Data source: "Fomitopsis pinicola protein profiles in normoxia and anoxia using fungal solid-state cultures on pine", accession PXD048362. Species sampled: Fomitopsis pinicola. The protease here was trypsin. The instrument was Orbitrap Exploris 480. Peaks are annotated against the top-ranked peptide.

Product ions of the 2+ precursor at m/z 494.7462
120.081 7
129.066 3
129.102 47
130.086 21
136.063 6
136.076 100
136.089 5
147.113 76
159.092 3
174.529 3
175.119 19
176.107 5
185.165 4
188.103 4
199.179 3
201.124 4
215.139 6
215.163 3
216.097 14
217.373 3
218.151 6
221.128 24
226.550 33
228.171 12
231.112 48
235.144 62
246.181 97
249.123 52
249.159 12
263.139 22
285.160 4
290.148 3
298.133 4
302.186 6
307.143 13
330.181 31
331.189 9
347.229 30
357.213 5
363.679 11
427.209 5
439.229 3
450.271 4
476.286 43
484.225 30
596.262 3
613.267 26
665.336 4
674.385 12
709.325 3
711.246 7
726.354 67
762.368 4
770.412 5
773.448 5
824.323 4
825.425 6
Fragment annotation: 136.08 imm. Y; 175.12 y1; 235.14 a2; 263.14 b2; 290.15 y2; 298.13 y5-H2O^2+; 307.14 y5^2+; 363.68 y6^2+; 427.21 y3; 484.23 y4; 613.27 y5; 709.33 y6-NH3; 726.35 y6; 825.43 y7
Possible identities:
1. YVLEGHDR (prob. 0.99)
Calculated mass: 987.4774 Da
Backbone bonds with an ion: 7 of 7
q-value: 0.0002
Residues whose order the peaks leave open: none